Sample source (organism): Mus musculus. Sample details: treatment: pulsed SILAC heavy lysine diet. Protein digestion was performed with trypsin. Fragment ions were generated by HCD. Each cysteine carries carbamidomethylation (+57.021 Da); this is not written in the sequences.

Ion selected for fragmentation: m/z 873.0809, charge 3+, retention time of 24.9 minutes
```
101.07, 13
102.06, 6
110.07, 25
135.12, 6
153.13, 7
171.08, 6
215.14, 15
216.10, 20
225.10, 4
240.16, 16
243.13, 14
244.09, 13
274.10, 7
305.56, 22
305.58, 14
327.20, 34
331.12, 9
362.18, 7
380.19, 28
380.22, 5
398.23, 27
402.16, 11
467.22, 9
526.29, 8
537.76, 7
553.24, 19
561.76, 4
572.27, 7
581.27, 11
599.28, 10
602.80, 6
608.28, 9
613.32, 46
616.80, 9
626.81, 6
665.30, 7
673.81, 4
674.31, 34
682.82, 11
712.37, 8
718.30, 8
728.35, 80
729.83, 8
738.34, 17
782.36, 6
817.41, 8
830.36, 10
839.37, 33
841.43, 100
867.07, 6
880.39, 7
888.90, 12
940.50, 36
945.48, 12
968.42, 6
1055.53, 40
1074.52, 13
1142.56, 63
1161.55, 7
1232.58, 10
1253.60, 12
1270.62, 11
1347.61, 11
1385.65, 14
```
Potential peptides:
1) LEHSK(+6)ESQESADQSDVIDSQASSK(+6): confident
Modifications: a heavy SILAC label on K5 and a heavy SILAC label on K24; Error: +0.7 ppm; Share of listed intensity explained: 89%; Cleavages seen: 20 of 23; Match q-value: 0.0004; Protein: Osteopontin (Spp1, P10923); Protein positions: 225-248; Precursor neutral mass: 2616.221 Da
Assignments: Imm-Q 101.07, Imm-E 102.06, Imm-H 110.07, y1-H2O+ 135.12, y1+ 153.13, a2+ 215.14, internal-SQ 216.10, internal-HS 225.10, y2+ 240.16, b2+ 243.13, internal-DQ 244.09, internal-SAD 274.10, y3+ 327.20, internal-DQS 331.12, b3-H2O+ 362.18, b3+ 380.19, y4-H2O+ 380.22, y4+ 398.23, internal-SADQ 402.16, b4+ 467.22, y5+ 526.29, b9++ 537.76, b10-H2O++ 572.27, b10++ 581.27, b11-NH3++ 608.28, y6+ 613.32, b11++ 616.80, y12-H2O++ 626.81, b12-H2O++ 665.30, b12++ 674.31, b6-H2O+ 712.37, y7+ 728.35, b13-NH3++ 729.83, b13++ 738.34, b7+ 817.41, b15-H2O++ 830.36, b15++ 839.37, y8+ 841.43, precursor-H2O+++ 867.07, b16-NH3++ 880.39, b16++ 888.90, y9+ 940.50, b8+ 945.48, y10+ 1055.53, b9+ 1074.52, y11+ 1142.56, b10+ 1161.55, b11+ 1232.58, y12-NH3+ 1253.60, y12+ 1270.62, b12+ 1347.61, y13+ 1385.65